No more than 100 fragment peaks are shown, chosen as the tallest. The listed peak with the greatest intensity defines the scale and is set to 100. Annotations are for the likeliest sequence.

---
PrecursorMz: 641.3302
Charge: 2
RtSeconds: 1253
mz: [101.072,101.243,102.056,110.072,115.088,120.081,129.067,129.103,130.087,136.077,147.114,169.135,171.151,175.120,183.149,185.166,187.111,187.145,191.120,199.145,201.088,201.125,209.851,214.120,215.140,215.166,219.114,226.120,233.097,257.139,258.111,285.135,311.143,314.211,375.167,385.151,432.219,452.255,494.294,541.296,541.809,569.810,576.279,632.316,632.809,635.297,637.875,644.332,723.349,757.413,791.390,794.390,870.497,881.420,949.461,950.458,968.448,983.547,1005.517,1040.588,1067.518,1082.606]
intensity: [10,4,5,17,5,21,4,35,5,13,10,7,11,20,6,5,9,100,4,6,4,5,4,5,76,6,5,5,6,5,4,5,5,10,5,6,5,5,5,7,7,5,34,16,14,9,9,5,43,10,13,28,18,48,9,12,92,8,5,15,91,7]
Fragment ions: 175.120 = y1, 432.219 = y4, 576.279 = y6, 723.349 = y7, 794.390 = y8, 881.420 = y9, 968.448 = y10, 1067.518 = y11, 215.140 = b2, 314.211 = b3, 541.296 = b6-H2O, 187.145 = a2, 632.809 = precursor-NH3++, 101.072 = internal AG-CO, 129.067 = internal AG, 187.111 = internal VS, 191.120 = internal AF-CO, 219.114 = internal AF, 258.111 = internal AGE, 102.056 = imm E, 120.081 = imm F
Candidates: {"TIVSSAFGSAGER": "99%"}
Modifications: none
Chemical formula: C54H88N16O20
Precursor error: +7.6 ppm
Intensity explained: 65%
Bond coverage: 8 of 12
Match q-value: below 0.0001
Organism: Acididesulfobacillus acetoxydans
Measured neutral mass: 1280.646 Da
Order not shown by the fragments: T1-I2, G8-S9, A10-E12

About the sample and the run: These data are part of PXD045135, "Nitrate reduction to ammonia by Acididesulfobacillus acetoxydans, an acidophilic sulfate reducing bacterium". The biological material was derived from Acididesulfobacillus acetoxydans. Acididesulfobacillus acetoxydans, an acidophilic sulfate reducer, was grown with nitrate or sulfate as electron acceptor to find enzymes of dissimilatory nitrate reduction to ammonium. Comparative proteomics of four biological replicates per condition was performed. Sample conditions: strain: DSM 29876; material: cells; medium: anoxic basal medium with glycerol and yeast extract; time: mid-exponential phase; treatment: nitrate as electron acceptor (20 mM nitrate). Digestion enzyme: trypsin. MS/MS on Orbitrap Exploris 480, fragmentation by HCD.